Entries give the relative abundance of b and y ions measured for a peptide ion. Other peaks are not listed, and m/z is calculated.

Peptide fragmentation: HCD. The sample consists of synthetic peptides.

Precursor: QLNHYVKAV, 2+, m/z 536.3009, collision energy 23
<pre>
1) 118.0863=110 y1
2) 189.1234=410 y2
3) 242.1499=112 b2
4) 317.2183=436 y3
5) 415.7296=96 y7(2+)
6) 416.2867=122 y4
7) 442.2429=306 b7(2+)
8) 477.7614=999 b8(2+)
9) 656.3151=174 b5
10) 755.3835=549 b6
11) 830.4519=271 y7
12) 883.4785=229 b7
</pre>

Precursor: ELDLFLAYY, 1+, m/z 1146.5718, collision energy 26
<pre>
1) 182.0812=7 y1
2) 243.1339=50 b2
3) 345.1445=176 y2
4) 358.1609=287 b3
5) 416.1816=44 y3
6) 471.2449=431 b4
7) 529.2657=73 y4
8) 618.3134=999 b5
9) 676.3341=78 y5
10) 731.3974=634 b6
11) 789.4182=18 y6
12) 802.4345=879 b7
13) 965.4979=267 b8
</pre>

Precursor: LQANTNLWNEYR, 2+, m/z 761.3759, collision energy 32
<pre>
1) 175.1190=146 y1
2) 242.1499=906 b2
3) 313.1870=190 b3
4) 338.1823=334 y2
5) 427.2299=28 b4
6) 467.2249=105 y3
7) 528.2776=23 b5
8) 581.2678=367 y4
9) 642.3206=14 b6
10) 704.8339=4 y11(2+)
11) 755.4046=17 b7
12) 767.3471=584 y5
13) 880.4312=260 y6
14) 994.4741=310 y7
15) 1095.5217=283 y8
16) 1209.5647=384 y9
17) 1280.6018=999 y10
18) 1408.6604=20 y11
</pre>

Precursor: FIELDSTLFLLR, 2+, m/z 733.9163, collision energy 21
<pre>
1) 261.1598=691 b2
2) 390.2024=580 b3
3) 503.2864=405 b4
4) 548.3555=212 y4
5) 603.8401=288 y10(2+)
6) 618.3134=296 b5
7) 849.5193=653 y7
8) 964.5462=779 y8
9) 1077.6302=536 y9
10) 1206.6729=999 y10
</pre>

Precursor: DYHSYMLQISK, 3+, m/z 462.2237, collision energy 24
<pre>
1) 147.1128=157 y1
2) 234.1448=433 y2
3) 238.1474=72 y4(2+)
4) 294.6894=176 y5(2+)
5) 347.2289=655 y3
6) 360.2097=59 y6(2+)
7) 399.1498=63 b6(2+)
8) 416.1565=93 b3
9) 455.6918=66 b7(2+)
10) 475.2875=941 y4
11) 503.1885=127 b4
12) 519.7211=30 b8(2+)
13) 553.7868=49 y9(2+)
14) 588.3715=890 y5
15) 666.2518=677 b5
16) 719.4120=155 y6
17) 797.2923=999 b6
18) 910.3763=156 b7
19) 1038.4349=73 b8
</pre>

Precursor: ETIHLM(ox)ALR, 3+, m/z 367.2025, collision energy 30
<pre>
1) 175.1190=279 y1
2) 288.2030=226 y2
3) 310.1834=33 y5(2+)
4) 359.2401=592 y3
5) 378.7129=999 y6(2+)
6) 435.2549=239 y7(2+)
7) 485.7787=14 y8(2+)
8) 506.2755=230 y4
9) 619.3596=398 y5
10) 756.4185=78 y6
</pre>

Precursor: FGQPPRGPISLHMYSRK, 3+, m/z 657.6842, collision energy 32
<pre>
1) 147.1128=240 y1
2) 205.0972=156 b2
3) 333.1557=153 b3
4) 411.2080=427 y6(2+)
5) 467.7500=65 y7(2+)
6) 511.2660=126 y8(2+)
7) 519.2800=120 b10(2+)
8) 553.3093=274 y4
9) 644.3515=216 b12(2+)
10) 644.8452=90 y11(2+)
11) 684.3497=575 y5
12) 771.4221=113 y13(2+)
13) 819.9485=999 y14(2+)
14) 821.4087=263 y6
15) 883.9778=64 y15(2+)
16) 912.4885=266 y16(2+)
17) 912.9700=254 b16(2+)
18) 934.4927=53 y7
19) 1021.5248=67 y8
20) 1037.5527=118 b10
21) 1150.6367=253 b11
</pre>

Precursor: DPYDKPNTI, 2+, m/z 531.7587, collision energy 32
<pre>
1) 132.1019=310 y1
2) 213.0870=650 b2
3) 233.1496=268 y2
4) 347.1925=26 y3
5) 358.6661=10 b6(2+)
6) 376.1503=264 b3
7) 425.7189=13 y7(2+)
8) 444.2453=999 y4
9) 474.2453=783 y8(2+)
10) 491.1772=190 b4
11) 572.3402=329 y5
12) 619.2722=83 b5
13) 687.3672=784 y6
14) 716.3250=34 b6
15) 830.3679=100 b7
16) 850.4305=873 y7
17) 931.4156=95 b8
18) 947.4833=38 y8
</pre>

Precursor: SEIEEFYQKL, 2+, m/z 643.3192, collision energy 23
<pre>
1) 132.1019=132 y1
2) 217.0819=976 b2
3) 260.1969=401 y2
4) 330.1660=255 b3
5) 388.2554=62 y3
6) 459.2086=189 b4
7) 535.2819=386 y8(2+)
8) 551.3188=230 y4
9) 577.7719=97 b9(2+)
10) 588.2512=175 b5
11) 698.3872=301 y5
12) 735.3196=186 b6
13) 827.4298=399 y6
14) 898.3829=85 b7
15) 956.4724=999 y7
16) 1026.4415=197 b8
17) 1069.5564=777 y8
</pre>

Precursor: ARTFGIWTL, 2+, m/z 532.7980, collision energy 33
<pre>
1) 132.1019=301 y1
2) 233.1496=620 y2
3) 416.7269=67 b7(2+)
4) 467.2507=81 b8(2+)
5) 476.2616=71 b4
6) 532.3130=79 y4
7) 533.2831=243 b5
8) 646.3671=999 b6
9) 832.4464=623 b7
10) 933.4941=156 b8
</pre>

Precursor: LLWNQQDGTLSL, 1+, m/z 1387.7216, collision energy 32
<pre>
1) 227.1754=350 b2
2) 413.2547=398 b3
3) 527.2977=873 b4
4) 655.3562=999 b5
5) 733.3727=208 y7
6) 783.4148=353 b6
7) 898.4418=330 b7
8) 955.4632=81 b8
9) 1056.5109=152 b9
</pre>

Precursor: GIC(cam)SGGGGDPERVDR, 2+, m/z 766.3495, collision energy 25
<pre>
1) 175.1190=296 y1
2) 290.1459=20 y2
3) 331.1435=28 b3
4) 418.1755=26 b4
5) 545.3154=56 y4
6) 601.2814=62 y12(2+)
7) 681.2968=94 y13(2+)
8) 761.2883=714 b9
9) 771.4108=999 y6
10) 987.3836=24 b11
11) 1114.5236=23 y11
12) 1357.5801=275 b14
</pre>

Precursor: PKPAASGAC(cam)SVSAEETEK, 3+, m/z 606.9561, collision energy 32
<pre>
1) 147.1128=46 y1
2) 226.1550=214 b2
3) 276.1554=29 y2
4) 340.6899=33 b8(2+)
5) 377.2031=87 y3
6) 397.1823=41 y7(2+)
7) 420.7053=63 b9(2+)
8) 446.7166=36 y8(2+)
9) 464.2213=97 b10(2+)
10) 465.2820=43 b5
11) 506.2457=91 y4
12) 552.3140=41 b6
13) 557.2715=43 b12(2+)
14) 609.3355=47 b7
15) 635.2883=156 y5
16) 680.3726=132 b8
17) 706.3254=236 y6
18) 793.3574=999 y7
19) 797.3567=52 y16(2+)
20) 840.4033=63 b9
21) 892.4258=199 y8
22) 927.4353=118 b10
23) 979.4578=229 y9
24) 1026.5037=44 b11
25) 1139.4885=50 y10
26) 1425.6162=24 y14
</pre>

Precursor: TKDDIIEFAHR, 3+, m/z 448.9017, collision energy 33
<pre>
1) 156.5926=90 y2(2+)
2) 173.0921=3 b3(2+)
3) 175.1190=477 y1
4) 192.1111=71 y3(2+)
5) 230.1499=137 b2
6) 230.6055=35 b4(2+)
7) 265.6453=152 y4(2+)
8) 287.1476=5 b5(2+)
9) 312.1779=320 y2
10) 330.1666=32 y5(2+)
11) 343.6896=4 b6(2+)
12) 345.1768=99 b3
13) 383.2150=633 y3
14) 386.7086=65 y6(2+)
15) 408.2109=6 b7(2+)
16) 443.2507=23 y7(2+)
17) 460.2038=306 b4
18) 500.7642=12 y8(2+)
19) 530.2834=970 y4
20) 558.2776=49 y9(2+)
21) 573.2878=498 b5
22) 622.3251=28 y10(2+)
23) 659.3260=999 y5
24) 686.3719=95 b6
25) 772.4100=237 y6
26) 815.4146=41 b7
27) 885.4941=21 y7
28) 962.4829=7 b8
29) 1000.5211=9 y8
30) 1115.5480=8 y9
</pre>